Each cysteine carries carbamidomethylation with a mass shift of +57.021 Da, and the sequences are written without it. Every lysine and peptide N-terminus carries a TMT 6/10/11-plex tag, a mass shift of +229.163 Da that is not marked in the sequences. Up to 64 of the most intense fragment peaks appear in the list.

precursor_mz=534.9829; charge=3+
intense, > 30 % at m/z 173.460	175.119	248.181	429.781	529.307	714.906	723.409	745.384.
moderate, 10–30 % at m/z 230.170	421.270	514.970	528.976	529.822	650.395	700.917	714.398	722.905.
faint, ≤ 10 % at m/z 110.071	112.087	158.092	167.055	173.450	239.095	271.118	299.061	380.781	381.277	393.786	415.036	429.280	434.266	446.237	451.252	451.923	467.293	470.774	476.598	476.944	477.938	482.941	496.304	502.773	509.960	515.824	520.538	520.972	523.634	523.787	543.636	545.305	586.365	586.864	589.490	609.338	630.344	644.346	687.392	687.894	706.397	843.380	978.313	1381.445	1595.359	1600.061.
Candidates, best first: {"RKDAEIQER": "98%"}
Molecular formula: C62[13C]8H121N19[15N]2O21; Theoretical neutral mass: 1601.9255 Da; Intensity explained: 45%; Backbone bonds with an ion: 6 of 8; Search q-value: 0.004; Protein match: cGMP-dependent protein kinase 2 (PRKG2, Q13237); Protein positions: 39-47; Organism: Homo sapiens; Observed mass: 1601.927 Da; Residues the ladder does not order: K2-D3, A4-E5
Explained peaks: parent-NH3+++ = 529.307, b3++ = 429.781, y6 = 745.384, y1 = 175.119, intact tag = 230.170, b5++ = 529.822, b7++ = 650.395, b3-NH3++ = 421.270, parent-H2O+++ = 528.976, y4 = 545.305, y8++ = 609.338, b8-NH3++ = 706.397, b6++ iso1 = 586.864, R-NH3 immonium = 112.087, y7-NH3 = 843.380, y1-NH3 = 158.092, b6++ = 586.365

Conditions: Organism: Homo sapiens. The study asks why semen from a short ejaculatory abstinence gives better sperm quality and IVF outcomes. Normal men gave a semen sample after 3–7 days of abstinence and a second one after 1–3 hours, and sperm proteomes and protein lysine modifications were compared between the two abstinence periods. Sample conditions: material: sperm from semen; clinical group: normal. The proteins underwent trypsin digestion. Fragmentation was carried out by HCD, with Orbitrap Fusion as the instrument.